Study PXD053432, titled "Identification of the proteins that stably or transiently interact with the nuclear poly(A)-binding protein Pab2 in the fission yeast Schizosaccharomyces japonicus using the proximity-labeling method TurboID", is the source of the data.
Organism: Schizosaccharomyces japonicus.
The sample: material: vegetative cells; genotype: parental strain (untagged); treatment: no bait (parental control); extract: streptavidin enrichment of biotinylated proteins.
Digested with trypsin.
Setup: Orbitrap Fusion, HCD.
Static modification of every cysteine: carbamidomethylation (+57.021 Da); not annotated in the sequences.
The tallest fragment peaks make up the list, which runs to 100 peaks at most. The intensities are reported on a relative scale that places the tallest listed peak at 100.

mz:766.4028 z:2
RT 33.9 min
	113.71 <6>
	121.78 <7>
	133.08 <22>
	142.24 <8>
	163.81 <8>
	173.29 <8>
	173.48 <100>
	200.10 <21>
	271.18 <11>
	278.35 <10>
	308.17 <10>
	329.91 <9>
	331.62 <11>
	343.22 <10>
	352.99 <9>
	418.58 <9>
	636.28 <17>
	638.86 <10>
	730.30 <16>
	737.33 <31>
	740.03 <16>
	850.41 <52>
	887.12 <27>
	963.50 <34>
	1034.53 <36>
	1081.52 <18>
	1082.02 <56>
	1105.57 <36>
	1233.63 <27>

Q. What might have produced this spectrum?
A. {"GAAVQAAILTGDTSEK": "very high"}

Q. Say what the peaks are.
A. [(636.28, "y6"), (737.33, "y7"), (850.41, "y8"), (963.50, "y9"), (1034.53, "y10"), (1105.57, "y11"), (1233.63, "y12"), (200.10, "b3")]

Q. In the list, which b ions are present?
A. b3.

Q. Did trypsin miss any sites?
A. Count: 0.